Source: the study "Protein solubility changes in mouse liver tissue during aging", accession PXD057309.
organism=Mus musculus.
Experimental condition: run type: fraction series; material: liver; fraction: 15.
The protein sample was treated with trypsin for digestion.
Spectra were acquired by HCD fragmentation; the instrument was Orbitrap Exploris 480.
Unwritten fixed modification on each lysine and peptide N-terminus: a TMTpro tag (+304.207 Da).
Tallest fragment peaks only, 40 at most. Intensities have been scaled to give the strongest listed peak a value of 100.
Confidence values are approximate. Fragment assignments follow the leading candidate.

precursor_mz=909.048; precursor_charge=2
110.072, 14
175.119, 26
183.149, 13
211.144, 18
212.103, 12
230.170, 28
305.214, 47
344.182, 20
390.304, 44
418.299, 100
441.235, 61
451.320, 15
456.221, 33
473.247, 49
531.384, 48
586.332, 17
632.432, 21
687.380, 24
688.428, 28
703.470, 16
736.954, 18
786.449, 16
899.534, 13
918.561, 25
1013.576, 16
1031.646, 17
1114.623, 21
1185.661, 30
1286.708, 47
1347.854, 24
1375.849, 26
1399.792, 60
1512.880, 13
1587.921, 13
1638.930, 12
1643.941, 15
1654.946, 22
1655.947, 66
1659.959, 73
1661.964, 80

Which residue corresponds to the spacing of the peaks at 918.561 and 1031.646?
The interval measures 113.085 and matches leucine or isoleucine (L/I), residue mass 113.084.

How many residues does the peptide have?
14 residues.

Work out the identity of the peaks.
175.119 [y1]; 473.247 [y4]; 586.332 [y5]; 687.380 [y6]; 786.449 [y7]; 899.534 [y8]; 1013.576 [y9]; 1114.623 [y10]; 1185.661 [y11]; 1286.708 [y12]; 1399.792 [y13]; 418.299 [b1]; 531.384 [b2]; 632.432 [b3]; 703.470 [b4]; 918.561 [b6]; 1031.646 [b7]; 456.221 [y4-NH3]; 390.304 [a1]; 183.149 [int(LP-CO)]; 211.144 [int(LP)]; 212.103 [int(PN)]; 305.214 [whole tag]

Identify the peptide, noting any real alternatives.
LLTATNLVTLPNSR [0.99]

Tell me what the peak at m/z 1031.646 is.
The identity of the m/z 1031.646 peak is b7: the first 7 residues (LLTATNL), charge 1+.

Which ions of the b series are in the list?
b1, b2, b3, b4, b6 and b7.